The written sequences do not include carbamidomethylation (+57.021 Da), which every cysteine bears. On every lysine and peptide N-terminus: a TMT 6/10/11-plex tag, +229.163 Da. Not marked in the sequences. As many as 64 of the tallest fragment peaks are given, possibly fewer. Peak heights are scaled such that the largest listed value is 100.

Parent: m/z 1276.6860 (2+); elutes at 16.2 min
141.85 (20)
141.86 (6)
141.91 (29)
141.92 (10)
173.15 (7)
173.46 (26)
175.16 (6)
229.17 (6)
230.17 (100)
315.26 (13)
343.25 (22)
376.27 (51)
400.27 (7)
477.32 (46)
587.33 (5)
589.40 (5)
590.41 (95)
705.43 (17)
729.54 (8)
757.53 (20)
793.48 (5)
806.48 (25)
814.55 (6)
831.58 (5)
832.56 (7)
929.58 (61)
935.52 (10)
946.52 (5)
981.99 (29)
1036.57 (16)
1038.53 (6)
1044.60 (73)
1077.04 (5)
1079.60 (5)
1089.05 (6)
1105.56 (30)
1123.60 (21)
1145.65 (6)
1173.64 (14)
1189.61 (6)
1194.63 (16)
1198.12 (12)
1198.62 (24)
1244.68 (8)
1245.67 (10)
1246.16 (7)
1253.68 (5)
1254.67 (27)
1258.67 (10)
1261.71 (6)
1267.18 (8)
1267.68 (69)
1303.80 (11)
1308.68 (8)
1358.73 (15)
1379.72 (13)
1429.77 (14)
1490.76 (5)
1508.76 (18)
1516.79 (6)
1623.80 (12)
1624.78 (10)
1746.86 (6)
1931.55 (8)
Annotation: 376.27 y1 +K, 477.32 y2 +T, 590.41 y3 +L, 705.43 y4 +D, 806.48 y5 +T, 935.52 y6 +E, 1036.57 y7 +T, 1123.60 y8 +S, 1194.63 y9 +A, 1308.68 y10 +N, 1379.72 y11 +A, 1508.76 y12 +E, 1623.80 y13 +D, 1077.04 y16²⁺ +KGD, 1105.56 y17²⁺ +G, 343.25 b1 +I, 400.27 b2 +G, 757.53 b3 +K, 814.55 b4 +G, 929.58 b5 +D, 1044.60 b6 +D, 1173.64 b7 +E, 1244.68 b8 +A, 1358.73 b9 +N, 1429.77 b10 +A, 1516.79 b11 +S, 1746.86 b13 +TE, 981.99 b15²⁺ +TD, 1038.53 b16²⁺ +L, 1089.05 b17²⁺ +T, 1490.76 y12-H2O, 315.26 a1, 729.54 a3, 1145.65 a7, 1267.68 prec-H2O²⁺, 587.33 GKGD internal, 230.17 whole tag, 1245.67 b8 isotope
Potential peptides:
1) IGKGDDEANASTETDLTK - 0.99
Modified residues: only the fixed ones
Calculated monoisotopic mass: 2551.3586 Da
Explained intensity: 76%
Cleavages seen: 17 of 17
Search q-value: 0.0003
Observed mass: 2551.357 Da
Residues the ladder does not order: none

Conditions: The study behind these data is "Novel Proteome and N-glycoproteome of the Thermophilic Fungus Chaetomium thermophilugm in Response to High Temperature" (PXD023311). The sample comes from Thermochaetoides thermophila. For digestion, trypsin was used. Run on Q Exactive Plus, fragmented with HCD.